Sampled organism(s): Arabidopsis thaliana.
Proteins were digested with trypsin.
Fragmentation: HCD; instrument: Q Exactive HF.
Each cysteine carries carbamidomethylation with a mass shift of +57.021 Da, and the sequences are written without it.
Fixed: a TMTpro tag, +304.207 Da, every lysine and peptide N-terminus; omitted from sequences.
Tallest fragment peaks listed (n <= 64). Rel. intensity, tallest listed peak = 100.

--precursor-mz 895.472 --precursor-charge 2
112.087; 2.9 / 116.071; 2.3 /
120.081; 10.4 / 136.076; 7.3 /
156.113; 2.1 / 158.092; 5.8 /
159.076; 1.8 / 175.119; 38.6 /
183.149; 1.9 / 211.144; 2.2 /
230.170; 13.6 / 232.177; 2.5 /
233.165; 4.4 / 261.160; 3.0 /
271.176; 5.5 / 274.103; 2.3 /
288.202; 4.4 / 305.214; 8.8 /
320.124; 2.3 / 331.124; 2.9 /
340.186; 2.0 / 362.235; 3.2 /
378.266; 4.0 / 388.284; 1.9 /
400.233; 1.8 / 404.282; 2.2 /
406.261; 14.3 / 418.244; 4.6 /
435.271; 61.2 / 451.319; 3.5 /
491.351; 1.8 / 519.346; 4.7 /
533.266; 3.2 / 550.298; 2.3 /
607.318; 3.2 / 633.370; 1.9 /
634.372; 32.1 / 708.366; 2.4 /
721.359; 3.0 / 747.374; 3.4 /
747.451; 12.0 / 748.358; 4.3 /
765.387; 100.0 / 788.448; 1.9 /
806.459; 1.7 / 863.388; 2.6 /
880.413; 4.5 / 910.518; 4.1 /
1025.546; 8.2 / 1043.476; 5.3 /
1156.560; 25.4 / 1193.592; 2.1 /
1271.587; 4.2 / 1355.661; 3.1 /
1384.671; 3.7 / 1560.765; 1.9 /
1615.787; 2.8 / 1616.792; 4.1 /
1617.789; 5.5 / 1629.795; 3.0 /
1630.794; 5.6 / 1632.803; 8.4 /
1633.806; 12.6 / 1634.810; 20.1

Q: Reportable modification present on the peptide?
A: None.

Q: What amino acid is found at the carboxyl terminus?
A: Arginine, R.

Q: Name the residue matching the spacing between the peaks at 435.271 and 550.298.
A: The gap is 115.027, which matches aspartate (D), residue mass 115.027.

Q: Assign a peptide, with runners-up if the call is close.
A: {"TLDIYDGTGDFLR": "confident"}

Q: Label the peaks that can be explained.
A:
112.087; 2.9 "imm. R-NH3" / 116.071; 2.3 "none" /
120.081; 10.4 "imm. F" / 136.076; 7.3 "imm. Y" /
156.113; 2.1 "none" / 158.092; 5.8 "y(1)-NH3" /
159.076; 1.8 "int(GT)" / 175.119; 38.6 "y(1)" /
183.149; 1.9 "none" / 211.144; 2.2 "none" /
230.170; 13.6 "none" / 232.177; 2.5 "none" /
233.165; 4.4 "int(FL-CO)" / 261.160; 3.0 "int(FL)" /
271.176; 5.5 "y(2)-NH3" / 274.103; 2.3 "int(DGT)" /
288.202; 4.4 "y(2)" / 305.214; 8.8 "cleaved tag" /
320.124; 2.3 "int(GDF)" / 331.124; 2.9 "int(DGTG)" /
340.186; 2.0 "none" / 362.235; 3.2 "none" /
378.266; 4.0 "a(1)" / 388.284; 1.9 "none" /
400.233; 1.8 "none" / 404.282; 2.2 "none" /
406.261; 14.3 "b(1)" / 418.244; 4.6 "y(3)-NH3" /
435.271; 61.2 "y(3)" / 451.319; 3.5 "none" /
491.351; 1.8 "a(2)" / 519.346; 4.7 "b(2)" /
533.266; 3.2 "y(4)-NH3" / 550.298; 2.3 "y(4)" /
607.318; 3.2 "y(5)" / 633.370; 1.9 "none" /
634.372; 32.1 "b(3)" / 708.366; 2.4 "y(6)" /
721.359; 3.0 "none" / 747.374; 3.4 "y(7)-H2O" /
747.451; 12.0 "b(4)" / 748.358; 4.3 "y(7)-NH3" /
765.387; 100.0 "y(7)" / 788.448; 1.9 "none" /
806.459; 1.7 "none" / 863.388; 2.6 "y(8)-NH3" /
880.413; 4.5 "y(8)" / 910.518; 4.1 "b(5)" /
1025.546; 8.2 "b(6)" / 1043.476; 5.3 "y(9)" /
1156.560; 25.4 "y(10)" / 1193.592; 2.1 "none" /
1271.587; 4.2 "y(11)" / 1355.661; 3.1 "b(10)" /
1384.671; 3.7 "y(12)" / 1560.765; 1.9 "none" /
1615.787; 2.8 "none" / 1616.792; 4.1 "none" /
1617.789; 5.5 "none" / 1629.795; 3.0 "none" /
1630.794; 5.6 "none" / 1632.803; 8.4 "none" /
1633.806; 12.6 "none" / 1634.810; 20.1 "none"

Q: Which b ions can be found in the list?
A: b1, b2, b3, b4, b5, b6 and b10.

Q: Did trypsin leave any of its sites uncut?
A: No missed sites.

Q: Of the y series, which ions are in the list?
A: y1, y2, y3, y4, y5, y6, y7, y8, y9, y10, y11 and y12.

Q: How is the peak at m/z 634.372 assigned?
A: The ion observed at m/z 634.372 is b(3). It represents the first 3 residues (TLD), charge 1+.